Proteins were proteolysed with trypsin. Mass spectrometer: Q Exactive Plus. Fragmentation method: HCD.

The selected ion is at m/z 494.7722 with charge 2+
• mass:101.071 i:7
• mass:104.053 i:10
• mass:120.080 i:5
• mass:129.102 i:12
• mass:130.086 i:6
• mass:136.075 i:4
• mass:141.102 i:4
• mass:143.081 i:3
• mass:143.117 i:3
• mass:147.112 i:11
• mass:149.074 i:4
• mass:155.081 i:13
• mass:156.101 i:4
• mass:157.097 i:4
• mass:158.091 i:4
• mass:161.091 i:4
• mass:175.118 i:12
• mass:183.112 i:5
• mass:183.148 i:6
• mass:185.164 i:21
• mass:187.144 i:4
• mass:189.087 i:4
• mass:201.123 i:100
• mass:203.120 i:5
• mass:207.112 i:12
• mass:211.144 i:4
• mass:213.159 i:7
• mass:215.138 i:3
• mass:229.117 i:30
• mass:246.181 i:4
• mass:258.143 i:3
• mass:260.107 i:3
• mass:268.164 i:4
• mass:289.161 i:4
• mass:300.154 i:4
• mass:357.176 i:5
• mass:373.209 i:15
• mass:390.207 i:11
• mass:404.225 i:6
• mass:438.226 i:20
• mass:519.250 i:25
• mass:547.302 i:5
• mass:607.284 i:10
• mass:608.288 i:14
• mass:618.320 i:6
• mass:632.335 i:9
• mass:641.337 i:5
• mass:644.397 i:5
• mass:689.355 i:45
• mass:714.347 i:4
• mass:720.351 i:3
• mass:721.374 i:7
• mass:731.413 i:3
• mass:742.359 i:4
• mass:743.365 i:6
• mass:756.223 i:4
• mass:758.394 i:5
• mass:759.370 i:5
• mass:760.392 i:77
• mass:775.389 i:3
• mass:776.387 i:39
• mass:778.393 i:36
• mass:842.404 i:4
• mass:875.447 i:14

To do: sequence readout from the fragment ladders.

The precursor at m/z 494.7722 with charge 2+ has a neutral mass of 987.530 Da.

y series, C-terminal end first, starting from the mass of water plus a proton (19.018):
y1 175.118: +156.100 = R
y? 404.225: +229.107 = possibly Q + T
y? 519.250: +115.025 = D
y? 618.320: +99.070 = V
y? 689.355: +71.035 = A
y? 776.387: +87.032 = S
y? 875.447: +99.060 = V
Delta (MH+ - last y): 113.09 = L/I

Together the steps give LVSAVD<gap 229.107>R, with each open stretch written as its mass. Leu and Ile weigh the same, so both are written L.

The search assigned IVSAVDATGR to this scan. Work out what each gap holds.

229.107 Da is ATG, whose residues add up to 229.106.
The peptide's calculated mass is 987.535 Da.

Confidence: 90%
Fragment annotation:
158.091 y1-NH3
175.118 y1
185.164 a2
213.159 b2
258.143 int. VSA
357.176 int. AVDA
404.225 y4
438.226 y9 2+
519.250 y5
618.320 y6
689.355 y7
776.387 y8
875.447 y9